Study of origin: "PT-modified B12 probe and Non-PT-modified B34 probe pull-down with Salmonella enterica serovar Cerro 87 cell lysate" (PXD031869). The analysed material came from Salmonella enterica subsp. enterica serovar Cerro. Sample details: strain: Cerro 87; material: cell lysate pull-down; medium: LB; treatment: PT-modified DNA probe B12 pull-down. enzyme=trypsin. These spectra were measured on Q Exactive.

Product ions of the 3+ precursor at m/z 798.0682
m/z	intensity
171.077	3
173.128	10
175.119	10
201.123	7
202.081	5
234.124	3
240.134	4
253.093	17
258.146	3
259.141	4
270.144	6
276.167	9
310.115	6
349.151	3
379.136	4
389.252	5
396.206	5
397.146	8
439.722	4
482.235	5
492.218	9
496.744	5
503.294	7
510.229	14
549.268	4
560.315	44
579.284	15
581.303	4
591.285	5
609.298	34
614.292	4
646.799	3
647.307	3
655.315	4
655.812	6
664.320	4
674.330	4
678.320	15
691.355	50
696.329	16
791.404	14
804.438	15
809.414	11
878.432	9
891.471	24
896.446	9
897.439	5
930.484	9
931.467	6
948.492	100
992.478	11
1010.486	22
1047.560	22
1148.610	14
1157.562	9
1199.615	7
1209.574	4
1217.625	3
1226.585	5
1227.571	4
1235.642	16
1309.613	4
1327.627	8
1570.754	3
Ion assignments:
175.12	y1
276.17	y2
389.25	y3
503.29	y4
560.32	y5
691.36	y6
804.44	y7
891.47	y8
948.49	y9
1047.56	y10
1148.61	y11
1235.64	y12
253.09	b2
310.12	b3
397.15	b4
510.23	b5
609.30	b6
696.33	b7
809.41	b8
896.45	b9
1010.49	b10
1157.56	b11
579.28	b11²⁺
259.14	y2-NH3
674.33	y6-NH3
930.48	y9-H2O
931.47	y9-NH3
1217.63	y12-H2O
379.14	b4-H2O
492.22	b5-H2O
591.29	b6-H2O
678.32	b7-H2O
791.40	b8-H2O
396.21	b8-H2O²⁺
878.43	b9-H2O
439.72	b9-H2O²⁺
992.48	b10-H2O
496.74	b10-H2O²⁺
1226.59	b12-H2O
1227.57	b12-NH3
1327.63	b13-H2O
664.32	b13-H2O²⁺
1570.75	b16-H2O
482.24	a5
581.30	a6
173.13	int SL-CO
201.12	int SL
202.08	int SN
240.13	int GSL-H2O
258.15	int GSL
349.15	int SNF
Peptide call: DHGSLVSLSNFSTVGSLMGNLTR (prob. 0.99)
Modified residues: none
Formula: C101H166N30O35S
Precursor mass error: -1.0 ppm
Explained intensity: 92%
Backbone bonds with an ion: 21 of 22